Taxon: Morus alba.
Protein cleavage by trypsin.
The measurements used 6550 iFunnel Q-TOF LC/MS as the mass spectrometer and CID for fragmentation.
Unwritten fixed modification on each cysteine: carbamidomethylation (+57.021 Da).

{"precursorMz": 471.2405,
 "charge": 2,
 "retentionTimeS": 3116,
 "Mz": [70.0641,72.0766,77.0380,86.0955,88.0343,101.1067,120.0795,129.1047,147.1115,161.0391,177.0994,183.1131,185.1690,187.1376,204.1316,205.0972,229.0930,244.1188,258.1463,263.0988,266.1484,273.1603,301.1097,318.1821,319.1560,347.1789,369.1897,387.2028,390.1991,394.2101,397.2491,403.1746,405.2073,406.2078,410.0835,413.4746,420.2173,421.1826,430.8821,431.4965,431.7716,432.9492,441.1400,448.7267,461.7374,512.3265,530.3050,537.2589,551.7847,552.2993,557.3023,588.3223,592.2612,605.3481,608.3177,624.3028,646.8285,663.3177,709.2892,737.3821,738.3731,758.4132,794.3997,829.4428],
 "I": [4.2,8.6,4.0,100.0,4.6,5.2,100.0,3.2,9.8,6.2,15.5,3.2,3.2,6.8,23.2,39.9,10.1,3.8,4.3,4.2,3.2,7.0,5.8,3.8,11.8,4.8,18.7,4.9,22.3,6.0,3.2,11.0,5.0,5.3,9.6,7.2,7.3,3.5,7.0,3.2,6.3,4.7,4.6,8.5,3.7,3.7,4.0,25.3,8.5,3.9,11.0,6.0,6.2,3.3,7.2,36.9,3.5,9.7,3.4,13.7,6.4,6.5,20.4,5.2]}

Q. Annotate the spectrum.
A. 147.1115 (y1 +K) | 204.1316 (y2 +G) | 319.1560 (y3 +D) | 390.1991 (y4 +A) | 537.2589 (y5 +F) | 624.3028 (y6 +S) | 737.3821 (y7 +I) | 369.1897 (y7²⁺) | 794.3997 (y8 +G) | 205.0972 (b2 +FG) | 318.1821 (b3 +I) | 405.2073 (b4 +S) | 387.2028 (b4-H2O) | 177.0994 (a2) | 86.0955 (imm(L/I)) | 101.1067 (imm(K)) | 120.0795 (imm(F))

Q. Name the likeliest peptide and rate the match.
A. FGISFADGK (prob. 0.99)

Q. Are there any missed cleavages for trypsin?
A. None were missed.